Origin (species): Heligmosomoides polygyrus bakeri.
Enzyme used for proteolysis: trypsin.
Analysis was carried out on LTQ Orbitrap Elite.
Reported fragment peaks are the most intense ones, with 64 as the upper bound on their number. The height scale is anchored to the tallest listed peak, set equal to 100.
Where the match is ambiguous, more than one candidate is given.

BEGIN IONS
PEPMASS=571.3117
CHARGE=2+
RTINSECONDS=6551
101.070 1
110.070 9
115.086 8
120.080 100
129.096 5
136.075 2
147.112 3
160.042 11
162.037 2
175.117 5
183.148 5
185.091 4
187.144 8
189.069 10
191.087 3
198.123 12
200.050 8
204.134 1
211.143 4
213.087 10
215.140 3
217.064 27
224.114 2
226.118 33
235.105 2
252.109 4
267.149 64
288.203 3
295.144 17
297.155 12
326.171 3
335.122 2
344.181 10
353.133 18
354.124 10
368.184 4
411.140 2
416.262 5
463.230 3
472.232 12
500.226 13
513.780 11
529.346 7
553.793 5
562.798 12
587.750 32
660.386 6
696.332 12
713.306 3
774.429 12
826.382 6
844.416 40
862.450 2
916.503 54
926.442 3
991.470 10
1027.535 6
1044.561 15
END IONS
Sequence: PQAANMLQLR (confidence 99%)
Intensity explained: 26%
Measured neutral mass: 1140.609 Da
Order not fixed by the main ion series: none
Interpreted peaks:
m/z 101.070: immonium Q
m/z 175.117: y1+
m/z 198.123: a2+
m/z 226.118: b2+
m/z 288.203: y2+
m/z 297.155: b3+
m/z 416.262: y3+
m/z 529.346: y4+
m/z 562.798: p-NH3++
m/z 660.386: y5+
m/z 774.429: y6+
m/z 916.503: y8+
m/z 1027.535: y9-NH3+
m/z 1044.561: y9+